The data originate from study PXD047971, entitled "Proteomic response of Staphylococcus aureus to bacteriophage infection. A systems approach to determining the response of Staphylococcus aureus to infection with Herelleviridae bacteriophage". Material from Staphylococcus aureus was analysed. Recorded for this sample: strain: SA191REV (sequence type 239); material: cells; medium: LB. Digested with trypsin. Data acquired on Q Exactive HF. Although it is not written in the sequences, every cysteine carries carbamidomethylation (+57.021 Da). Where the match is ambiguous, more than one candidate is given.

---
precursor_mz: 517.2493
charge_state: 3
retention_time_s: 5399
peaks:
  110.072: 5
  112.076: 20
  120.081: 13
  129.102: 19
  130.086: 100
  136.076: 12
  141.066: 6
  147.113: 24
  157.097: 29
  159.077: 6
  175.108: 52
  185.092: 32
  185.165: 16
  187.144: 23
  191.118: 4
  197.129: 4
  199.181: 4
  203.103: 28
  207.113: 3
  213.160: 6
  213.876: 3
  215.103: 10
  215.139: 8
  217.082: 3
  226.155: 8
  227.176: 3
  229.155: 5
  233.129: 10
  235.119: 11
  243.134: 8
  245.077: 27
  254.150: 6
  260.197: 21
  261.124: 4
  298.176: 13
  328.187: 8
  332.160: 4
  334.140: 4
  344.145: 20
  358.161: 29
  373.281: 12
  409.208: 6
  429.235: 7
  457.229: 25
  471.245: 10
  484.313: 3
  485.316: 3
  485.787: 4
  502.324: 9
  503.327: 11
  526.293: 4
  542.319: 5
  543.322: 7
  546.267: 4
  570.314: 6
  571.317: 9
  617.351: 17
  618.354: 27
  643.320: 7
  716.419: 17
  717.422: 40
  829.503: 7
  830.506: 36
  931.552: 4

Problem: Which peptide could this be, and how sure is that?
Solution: PYAFDALEPHFDK
Estimated confidence: 99%
Competing matches: n/a

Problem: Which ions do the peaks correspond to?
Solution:
110.072  imm H
120.081  imm F
129.102  y1-H2O
130.086  y1-NH3
136.076  imm Y
147.113  y1
233.129  a2
261.124  b2
332.160  b3
334.140  int AFD
409.208  y3
546.267  y4
643.320  y5

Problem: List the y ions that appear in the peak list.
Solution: y1, y3, y4 and y5.

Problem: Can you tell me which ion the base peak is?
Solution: The peak at m/z 130.086 is assigned to y1-NH3, which represents the last residue (K), charge 1+ after loss of ammonia.